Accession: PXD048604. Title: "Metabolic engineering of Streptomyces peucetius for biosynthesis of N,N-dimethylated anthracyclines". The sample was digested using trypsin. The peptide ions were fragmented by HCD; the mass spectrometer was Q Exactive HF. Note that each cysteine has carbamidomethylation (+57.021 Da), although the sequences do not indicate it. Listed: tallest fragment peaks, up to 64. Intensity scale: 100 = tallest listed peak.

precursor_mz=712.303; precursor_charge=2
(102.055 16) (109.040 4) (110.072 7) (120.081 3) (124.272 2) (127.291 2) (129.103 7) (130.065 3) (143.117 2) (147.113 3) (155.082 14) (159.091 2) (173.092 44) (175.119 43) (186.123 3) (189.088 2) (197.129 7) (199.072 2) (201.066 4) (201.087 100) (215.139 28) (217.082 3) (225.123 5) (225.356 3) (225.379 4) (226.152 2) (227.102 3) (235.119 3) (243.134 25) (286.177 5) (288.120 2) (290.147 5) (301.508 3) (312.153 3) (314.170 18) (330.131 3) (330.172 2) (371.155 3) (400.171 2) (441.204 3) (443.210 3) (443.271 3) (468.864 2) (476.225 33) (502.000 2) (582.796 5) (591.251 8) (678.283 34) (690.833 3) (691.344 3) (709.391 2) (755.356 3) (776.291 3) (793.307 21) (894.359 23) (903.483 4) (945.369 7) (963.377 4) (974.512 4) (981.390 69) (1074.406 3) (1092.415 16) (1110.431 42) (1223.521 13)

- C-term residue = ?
  It is arginine (R).

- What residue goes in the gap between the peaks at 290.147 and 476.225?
  The two peaks differ by 186.078; this matches tryptophan (W), residue mass 186.079.

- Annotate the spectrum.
  imm E	102.055
imm W	159.091
a2	173.092
y1	175.119
int. ST	189.088
int. ES-H2O	199.072
b2	201.087
int. EI-CO	215.139
int. ES	217.082
int. EI-H2O	225.123
int. EI	243.134
a3	286.177
y2	290.147
b3	314.170
b4	443.210
y3	476.225
y4	591.251
y5	678.283
y6-NH3	776.291
y6	793.307
y7	894.359
y8-H2O	963.377
y8	981.390
y9-H2O	1092.415
y9	1110.431
y10	1223.521

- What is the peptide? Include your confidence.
  AEIESTDSDWDR
Confidence: very high, 99%

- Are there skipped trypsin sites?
  Count: 0.